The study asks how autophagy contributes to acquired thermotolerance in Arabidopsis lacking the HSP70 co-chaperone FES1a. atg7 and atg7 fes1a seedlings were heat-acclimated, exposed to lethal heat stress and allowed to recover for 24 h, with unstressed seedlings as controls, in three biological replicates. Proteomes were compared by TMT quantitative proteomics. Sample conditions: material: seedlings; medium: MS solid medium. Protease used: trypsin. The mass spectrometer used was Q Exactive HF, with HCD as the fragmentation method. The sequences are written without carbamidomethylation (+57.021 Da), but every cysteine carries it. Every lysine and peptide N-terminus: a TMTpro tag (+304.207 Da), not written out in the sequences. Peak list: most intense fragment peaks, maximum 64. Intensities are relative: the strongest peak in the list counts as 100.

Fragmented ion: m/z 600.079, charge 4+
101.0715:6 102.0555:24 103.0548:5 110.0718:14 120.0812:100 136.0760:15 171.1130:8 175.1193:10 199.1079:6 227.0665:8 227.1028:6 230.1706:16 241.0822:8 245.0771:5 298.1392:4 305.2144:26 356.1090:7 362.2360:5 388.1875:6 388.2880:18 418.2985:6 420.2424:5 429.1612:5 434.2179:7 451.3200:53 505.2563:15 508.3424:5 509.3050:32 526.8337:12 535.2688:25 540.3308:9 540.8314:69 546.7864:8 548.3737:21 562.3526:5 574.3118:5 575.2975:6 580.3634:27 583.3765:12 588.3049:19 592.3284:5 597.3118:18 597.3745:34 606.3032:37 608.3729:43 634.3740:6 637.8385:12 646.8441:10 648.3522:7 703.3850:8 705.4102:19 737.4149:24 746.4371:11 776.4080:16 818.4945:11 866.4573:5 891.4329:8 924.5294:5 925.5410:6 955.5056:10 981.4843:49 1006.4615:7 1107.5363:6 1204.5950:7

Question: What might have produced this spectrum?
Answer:
1. DDLKLPTDDGLTAQMR | 0.99

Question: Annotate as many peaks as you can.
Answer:
| m/z | ion |
|---|---|
| 101.0715 | immonium Q |
| 175.1193 | y1 |
| 305.2144 | intact tag |
| 420.2424 | b1 |
| 429.1612 | PTDD internal |
| 434.2179 | y3 |
| 505.2563 | y4 |
| 535.2688 | b2 |
| 540.8314 | b4++ |
| 597.3745 | b5++ |
| 606.3032 | y5 |
| 648.3522 | b3 |
| 776.4080 | y7 |
| 891.4329 | y8 |
| 1006.4615 | y9 |